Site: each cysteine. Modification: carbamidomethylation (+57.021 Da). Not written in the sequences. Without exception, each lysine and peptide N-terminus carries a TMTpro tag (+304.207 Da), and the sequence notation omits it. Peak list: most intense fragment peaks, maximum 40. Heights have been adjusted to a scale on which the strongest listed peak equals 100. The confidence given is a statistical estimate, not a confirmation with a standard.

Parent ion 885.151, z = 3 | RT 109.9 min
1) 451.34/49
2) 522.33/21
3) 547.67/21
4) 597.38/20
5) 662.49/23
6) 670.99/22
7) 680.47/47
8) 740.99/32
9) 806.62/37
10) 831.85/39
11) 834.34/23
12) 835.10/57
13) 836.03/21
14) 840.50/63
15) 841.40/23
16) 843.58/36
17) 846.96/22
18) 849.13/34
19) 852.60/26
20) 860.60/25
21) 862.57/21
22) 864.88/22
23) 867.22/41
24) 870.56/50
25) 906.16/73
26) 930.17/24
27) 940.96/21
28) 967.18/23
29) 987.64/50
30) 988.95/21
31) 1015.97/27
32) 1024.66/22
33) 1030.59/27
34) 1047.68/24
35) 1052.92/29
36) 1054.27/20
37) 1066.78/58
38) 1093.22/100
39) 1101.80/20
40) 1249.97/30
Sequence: AVMGASAAMVFSALGAAYGTAK (60%)
Precursor neutral mass: 2652.431 Da
Fragment annotation:
ion	m/z
y(1)+	451.34
y(2)+	522.33
b(10)++	597.38
b(11)++	670.99
y(4)+	680.47
b(13)-H2O++	740.99
b(14)++	806.62
b(15)++	835.10
y(5)+	843.58
b(16)++	870.56
b(17)++	906.16
b(18)++	987.64
y(19)++ or y(8)-H2O+	1024.66
b(20)++	1066.78
b(21)-H2O++	1093.22

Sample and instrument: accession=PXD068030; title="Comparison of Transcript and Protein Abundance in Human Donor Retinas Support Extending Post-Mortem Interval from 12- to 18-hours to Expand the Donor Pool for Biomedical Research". Species of origin: Homo sapiens. Experimental condition: material: retina (macular punch inferior to fovea); mixed in multiplex: post-mortem interval 12 h and 18 h, 7 donors; fraction: high pH fraction 50% acetonitrile. Protease for the digest: trypsin. The fragmentation method was CID, and the measurements were made on Orbitrap Eclipse. Low-resolution MS/MS; allow 0.5 m/z on fragment masses.